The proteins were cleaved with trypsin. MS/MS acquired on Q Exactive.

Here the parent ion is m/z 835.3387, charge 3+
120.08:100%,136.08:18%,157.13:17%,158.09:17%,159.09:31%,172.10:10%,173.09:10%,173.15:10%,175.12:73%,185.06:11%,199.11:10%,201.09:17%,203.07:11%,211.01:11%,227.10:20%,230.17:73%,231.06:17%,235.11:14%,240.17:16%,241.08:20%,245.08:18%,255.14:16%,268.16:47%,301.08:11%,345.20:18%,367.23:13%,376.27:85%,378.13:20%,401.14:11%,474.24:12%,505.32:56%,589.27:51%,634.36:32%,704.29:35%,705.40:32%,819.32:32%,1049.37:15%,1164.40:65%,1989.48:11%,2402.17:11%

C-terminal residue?
Lysine, symbol K.

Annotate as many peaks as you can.
  376.27 y1 +K(tmt)
  505.32 y2 +E
  634.36 y3 +E
  705.40 y4 +A
  345.20 b1 +(tmt)-D
  474.24 b2 +E
  589.27 b3 +D
  704.29 b4 +D
  819.32 b5 +D
  1049.37 b7 +DD
  1164.40 b8 +D
  173.09 internal-EA-CO
  201.09 internal-EA
  203.07 internal-DD-CO
  231.06 internal-DD
  245.08 internal-ED
  378.13 internal-DDF
  120.08 F immonium
  230.17 cleaved tag

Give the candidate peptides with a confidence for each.
(tmt)-DEDDDDDDFDDEEAEEK(tmt) (confidence 99%)